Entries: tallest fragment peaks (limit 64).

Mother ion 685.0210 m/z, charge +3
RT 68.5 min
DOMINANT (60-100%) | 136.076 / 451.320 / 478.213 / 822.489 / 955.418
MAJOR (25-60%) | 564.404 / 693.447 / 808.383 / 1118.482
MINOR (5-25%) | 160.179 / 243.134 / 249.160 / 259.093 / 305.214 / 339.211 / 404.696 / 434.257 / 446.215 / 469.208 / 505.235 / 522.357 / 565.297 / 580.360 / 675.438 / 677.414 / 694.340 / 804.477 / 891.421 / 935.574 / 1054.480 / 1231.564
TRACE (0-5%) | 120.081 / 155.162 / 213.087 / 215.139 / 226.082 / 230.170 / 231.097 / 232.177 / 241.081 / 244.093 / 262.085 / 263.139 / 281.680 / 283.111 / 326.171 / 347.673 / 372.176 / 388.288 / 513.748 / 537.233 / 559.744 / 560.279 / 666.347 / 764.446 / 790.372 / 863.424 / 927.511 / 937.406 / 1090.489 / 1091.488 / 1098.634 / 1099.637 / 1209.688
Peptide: [TMTpro]-EMENM[Oxidation]YIEELK[TMTpro] (99%)
Modifications: a TMTpro tag on the N-terminus, oxidation on M5 and a TMTpro tag on K11; Molecular formula: C77[13C]14H147N15[15N]4O29S2; Calculated mass: 2052.0405 Da; Error: +0.3 ppm; Matched intensity: 75%; Species: Mus musculus; Neutral mass: 2052.041 Da
Interpreted peaks: Imm-Y (136.076), int. IE-28 (215.139), int. EN-18 (226.082), int. EE-28 (231.097), int. EE-18 (241.081), int. IE (243.134), int. EN (244.093), int. EE (259.093), int. NM[Oxidation] (262.085), tag ion (305.214), int. IEE (372.176), b1 (434.257), y1 (451.320), y2 (564.404), b2 (565.297), a3 (666.347), y3-18 (675.438), y3 (693.447), b3 (694.340), b4-18 (790.372), y4-18 (804.477), b4 (808.383), y4 (822.489), b5-64 (891.421), y5 (935.574), b5-18 (937.406), b5 (955.418), b6-64 (1054.480), a6 (1090.489), y6 (1098.634), y6+i (1099.637), b6 (1118.482), b7 (1231.564)

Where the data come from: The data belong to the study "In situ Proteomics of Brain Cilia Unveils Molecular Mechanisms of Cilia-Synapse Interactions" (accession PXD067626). Sample source (organism): Mus musculus. Conditions of this sample: extract: streptavidin-enriched biotinylated proteins; fraction: fraction 4. Digest: trypsin. The data were collected using HCD fragmentation.